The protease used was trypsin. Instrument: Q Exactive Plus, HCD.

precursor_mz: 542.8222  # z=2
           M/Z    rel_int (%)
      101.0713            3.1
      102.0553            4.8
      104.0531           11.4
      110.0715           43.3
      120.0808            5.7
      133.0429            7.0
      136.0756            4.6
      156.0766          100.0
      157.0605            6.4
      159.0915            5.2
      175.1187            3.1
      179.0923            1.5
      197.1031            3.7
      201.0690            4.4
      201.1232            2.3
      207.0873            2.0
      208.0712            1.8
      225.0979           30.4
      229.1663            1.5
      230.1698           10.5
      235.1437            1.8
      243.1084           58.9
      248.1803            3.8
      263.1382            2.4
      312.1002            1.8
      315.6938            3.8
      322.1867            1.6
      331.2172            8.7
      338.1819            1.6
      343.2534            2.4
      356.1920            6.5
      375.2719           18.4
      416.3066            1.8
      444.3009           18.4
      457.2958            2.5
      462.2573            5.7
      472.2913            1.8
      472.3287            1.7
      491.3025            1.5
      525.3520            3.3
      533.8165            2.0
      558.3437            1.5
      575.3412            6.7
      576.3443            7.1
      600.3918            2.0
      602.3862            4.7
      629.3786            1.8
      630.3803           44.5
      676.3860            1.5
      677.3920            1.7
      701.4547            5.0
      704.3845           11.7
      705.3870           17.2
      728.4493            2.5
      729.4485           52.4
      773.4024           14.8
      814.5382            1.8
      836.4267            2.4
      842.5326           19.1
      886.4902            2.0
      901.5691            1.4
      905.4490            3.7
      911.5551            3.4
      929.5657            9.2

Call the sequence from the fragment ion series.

Since the precursor at m/z 542.8222 has charge 2+, its neutral mass is 1083.630 Da.

Starting from water plus a proton (19.018), the y series reads from the C-terminus:
y1 156.0766: +137.0588 = H
y2 243.1084: +87.0318 = S
y3 356.1920: +113.0836 = L/I
The last y ion falls 728.45 short of MH+, which corresponds to a gap that this step does not resolve

b series, read from the N-terminus, starting from a proton (1.007):
b1 331.2172: +330.2099 = T with the terminal +229.16
b2 444.3009: +113.0837 = L/I
b3 630.3803: +186.0794 = W
b4 729.4485: +99.0682 = V
b5 842.5326: +113.0841 = L/I
b6 929.5657: +87.0331 = S
What remains between the final b ion and the whole peptide (MH+, less water)? 137.06 = H

The peptide comes out as (tmt)-TLWVISH, calculated mass 1083.628 Da. Note that the steps do not separate L from I.

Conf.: 98%
Annotation: {"y1": 156.08, "y2": 243.11, "y3": 356.19, "b1": 331.22, "b2": 444.30, "b3": 630.38, "b4": 729.45, "b5": 842.53, "b6": 929.57, "y2-H2O": 225.10, "y3-H2O": 338.18, "b6-H2O": 911.56, "a2": 416.31, "a3": 602.39, "a4": 701.45, "a5": 814.54, "a6": 901.57, "p-H2O++": 533.82, "int IS": 201.12, "imm H": 110.07, "imm W": 159.09, "intact tag": 230.17}